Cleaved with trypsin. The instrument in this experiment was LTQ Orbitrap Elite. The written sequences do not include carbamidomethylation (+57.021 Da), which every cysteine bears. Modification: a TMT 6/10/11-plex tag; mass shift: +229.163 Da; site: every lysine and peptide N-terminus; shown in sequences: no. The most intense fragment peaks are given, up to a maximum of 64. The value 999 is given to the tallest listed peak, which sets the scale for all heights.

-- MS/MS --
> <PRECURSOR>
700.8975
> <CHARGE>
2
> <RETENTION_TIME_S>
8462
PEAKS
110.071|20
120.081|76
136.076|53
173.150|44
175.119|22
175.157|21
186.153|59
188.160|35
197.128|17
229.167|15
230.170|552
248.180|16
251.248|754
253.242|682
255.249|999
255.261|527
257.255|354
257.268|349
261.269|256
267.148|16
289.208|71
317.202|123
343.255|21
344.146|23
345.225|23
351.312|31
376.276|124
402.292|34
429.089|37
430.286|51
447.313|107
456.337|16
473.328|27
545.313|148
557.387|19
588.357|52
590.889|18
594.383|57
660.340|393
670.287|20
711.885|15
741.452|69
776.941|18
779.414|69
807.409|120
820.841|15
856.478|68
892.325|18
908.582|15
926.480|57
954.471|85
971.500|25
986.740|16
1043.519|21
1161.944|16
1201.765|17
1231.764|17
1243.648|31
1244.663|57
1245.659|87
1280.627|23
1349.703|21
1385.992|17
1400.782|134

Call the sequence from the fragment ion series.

With m/z 700.8975 and charge 2+, the precursor has a neutral mass of 1399.780 Da.

Reading the y ions from the C-terminus, with water plus a proton (19.018) as the start:
y1 376.276: +357.258 = K(+229.16)
y2 447.313: +71.037 = A
y3 594.383: +147.070 = F
y4 741.452: +147.069 = F
y5 856.478: +115.026 = D
y6 971.500: +115.022 = D
From the end of the y ladder to the whole peptide (MH+): 429.29 = a gap that could be L/I + S, or T + V, after taking off the terminal +229.16

b ions, from the N-terminus, starting at a proton (1.007):
b1 317.202: +316.195 = S with the terminal +229.16
b2 430.286: +113.084 = L/I
b3 545.313: +115.027 = D
b4 660.340: +115.027 = D
b5 807.409: +147.069 = F
b6 954.471: +147.062 = F
MH+ minus water minus the last b ion: 428.31 = a gap that could be A + K(+229.16)

Spectrum assigned to SLDDFFAK (calc. 1399.775 Da). The ladders do not distinguish L from I.

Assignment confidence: 99%
Fragment matches: {"120.081": "imm F", "230.170": "whole tag", "289.208": "a1", "317.202": "b1", "344.146": "LDD internal", "376.276": "y1", "402.292": "a2", "430.286": "b2", "447.313": "y2", "545.313": "b3", "594.383": "y3", "660.340": "b4", "741.452": "y4", "779.414": "a5", "807.409": "b5", "856.478": "y5", "926.480": "a6", "954.471": "b6", "971.500": "y6", "1400.782": "precursor"}